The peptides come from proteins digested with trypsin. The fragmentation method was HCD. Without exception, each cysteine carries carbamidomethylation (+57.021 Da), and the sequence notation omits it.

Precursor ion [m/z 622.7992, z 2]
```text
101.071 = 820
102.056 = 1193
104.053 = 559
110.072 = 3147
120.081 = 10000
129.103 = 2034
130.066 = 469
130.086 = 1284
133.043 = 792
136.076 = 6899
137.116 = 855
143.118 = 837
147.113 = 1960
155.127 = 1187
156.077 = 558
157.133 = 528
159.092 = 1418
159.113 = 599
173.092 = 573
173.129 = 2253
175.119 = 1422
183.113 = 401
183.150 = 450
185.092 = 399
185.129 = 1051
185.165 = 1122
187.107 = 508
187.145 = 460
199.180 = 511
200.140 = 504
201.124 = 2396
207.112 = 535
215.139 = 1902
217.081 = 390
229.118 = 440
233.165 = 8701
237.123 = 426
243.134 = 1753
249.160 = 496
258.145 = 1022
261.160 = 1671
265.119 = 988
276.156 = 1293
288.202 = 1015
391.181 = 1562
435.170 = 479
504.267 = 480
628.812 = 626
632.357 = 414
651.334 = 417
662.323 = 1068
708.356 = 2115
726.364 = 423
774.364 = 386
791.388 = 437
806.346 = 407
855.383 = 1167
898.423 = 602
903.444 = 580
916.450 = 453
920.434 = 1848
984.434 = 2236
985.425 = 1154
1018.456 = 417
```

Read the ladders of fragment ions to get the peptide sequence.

The precursor ion at m/z 622.7992 carries charge 2+, so its neutral mass is 1243.584 Da.

Reading the y ions from the C-terminus, with water plus a proton (19.018) as the start:
y1 147.113: +128.095 = K
y2 276.156: +129.043 = E
y3 391.181: +115.025 = D
y4 504.267: +113.086 = L/I
y5 651.334: +147.067 = F
y6 708.356: +57.022 = G
y7 855.383: +147.027 = M(+15.99)
y8 984.434: +129.051 = E
From the end of the y ladder to the whole peptide (MH+): 260.16 = possibly F + L/I (order not shown)

Partial sequence: [260.16 Da]EM[Oxidation]GFLDEK. Read L as L or I.

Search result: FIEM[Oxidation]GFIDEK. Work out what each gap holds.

The gap of 260.16 is FI, calculated 260.152.
Whole peptide: calculated 1243.579 Da, measured 1243.584.

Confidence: confident
Fragment ions: 102.056 imm. E, 104.053 imm. M, 120.081 imm. F, 129.103 y1-H2O, 130.086 y1-NH3, 147.113 y1, 201.124 internal-ID-CO, 215.139 internal-IE-CO, 229.118 internal-ID, 233.165 a2, 243.134 internal-IE, 258.145 y2-H2O, 261.160 b2, 276.156 y2, 391.181 y3, 504.267 y4, 651.334 y5, 708.356 y6, 791.388 y7-CH4SO, 855.383 y7, 920.434 y8-CH4SO, 984.434 y8